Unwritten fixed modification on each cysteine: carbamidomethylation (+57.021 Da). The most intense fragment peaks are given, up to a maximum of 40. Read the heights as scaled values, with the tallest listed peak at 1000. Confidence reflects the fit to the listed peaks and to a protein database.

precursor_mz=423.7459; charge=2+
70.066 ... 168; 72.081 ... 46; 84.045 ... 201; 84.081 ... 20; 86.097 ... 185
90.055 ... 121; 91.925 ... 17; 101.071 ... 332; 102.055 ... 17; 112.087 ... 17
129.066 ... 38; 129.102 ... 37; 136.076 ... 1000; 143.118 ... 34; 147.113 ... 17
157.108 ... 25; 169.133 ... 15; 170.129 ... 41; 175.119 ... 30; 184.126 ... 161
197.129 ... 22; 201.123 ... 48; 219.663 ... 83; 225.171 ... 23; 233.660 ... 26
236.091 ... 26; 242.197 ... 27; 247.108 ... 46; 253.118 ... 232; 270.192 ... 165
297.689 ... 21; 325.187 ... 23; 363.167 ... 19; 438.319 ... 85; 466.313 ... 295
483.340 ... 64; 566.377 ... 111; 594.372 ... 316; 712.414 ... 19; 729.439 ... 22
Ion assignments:
imm(P): 70.07
imm(V): 72.08
imm(Q-NH3): 84.05
imm(L/I): 86.10
y1: 90.06
imm(Q): 101.07
imm(R-NH3): 112.09
imm(Y): 136.08
int PV-CO: 169.13
int PV: 197.13
b4++: 233.66
a2: 242.20
y2: 253.12
b2: 270.19
b5++: 297.69
int PVQ: 325.19
y3-H2O: 363.17
a4: 438.32
b4: 466.31
a5: 566.38
b5: 594.37
Top candidate: RIPVQYA
Est. probability: 80%
Competing matches: none of these (prob. 20%)

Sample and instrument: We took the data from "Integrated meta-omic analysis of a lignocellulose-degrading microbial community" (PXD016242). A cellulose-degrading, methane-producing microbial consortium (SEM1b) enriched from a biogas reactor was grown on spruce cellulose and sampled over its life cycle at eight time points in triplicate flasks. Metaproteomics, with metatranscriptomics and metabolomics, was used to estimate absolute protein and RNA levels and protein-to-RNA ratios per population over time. Experimental condition: organism: SEM1b microbial consortium (Ruminiclostridium thermocellum, Coprothermobacter proteolyticus, Methanothermobacter thermautotrophicus and others); material: cells from culture; medium: spruce cellulose medium; time: 13 h. Proteins were digested with trypsin. Recorded with HCD fragmentation (instrument: Q Exactive).